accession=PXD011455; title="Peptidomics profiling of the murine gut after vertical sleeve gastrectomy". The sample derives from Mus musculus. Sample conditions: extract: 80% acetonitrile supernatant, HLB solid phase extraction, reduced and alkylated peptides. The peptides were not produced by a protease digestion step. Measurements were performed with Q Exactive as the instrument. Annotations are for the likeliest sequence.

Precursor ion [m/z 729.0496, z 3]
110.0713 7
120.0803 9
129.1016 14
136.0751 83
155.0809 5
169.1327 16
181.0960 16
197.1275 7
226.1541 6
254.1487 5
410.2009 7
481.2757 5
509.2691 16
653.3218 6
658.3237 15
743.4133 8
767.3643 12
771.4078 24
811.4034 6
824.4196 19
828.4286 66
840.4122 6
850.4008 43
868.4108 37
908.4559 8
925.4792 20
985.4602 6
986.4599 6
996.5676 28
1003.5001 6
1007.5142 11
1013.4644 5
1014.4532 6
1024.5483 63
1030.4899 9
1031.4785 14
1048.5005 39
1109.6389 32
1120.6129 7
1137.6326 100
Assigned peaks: 181.0960 y1 +Y-[-0.9840], 1048.5005 y10, 658.3237 b6, 771.4078 b7 +L, 828.4286 b8 +G, 925.4792 b9 +P, 1024.5483 b10 +V, 1137.6326 b11 +L, 1030.4899 y10-H2O, 1031.4785 y10-NH3, 120.0803 b2-NH3++, 811.4034 b8-NH3, 908.4559 b9-NH3, 1007.5142 b10-NH3, 1120.6129 b11-NH3, 743.4133 a7, 1109.6389 a11, 155.0809 int(GP), 169.1327 int(PV-CO), 197.1275 int(PV), 254.1487 int(GPV), 410.2009 int(PPTN), 509.2691 int(PPTNV), 136.0751 imm. Y
Proposed peptides:
1) VRSSNNLGPVLPPTNVGSNTY-[-0.9840] (highly likely)
Mods: amidation on the C-terminus
Calculated monoisotopic mass: 2184.1287 Da
Mass error: -0.8 ppm
Explained intensity: 74%
Protein's organism: Mus musculus
Measured neutral mass: 2184.127 Da
Residues whose order the peaks leave open: V1-N6, P12-T20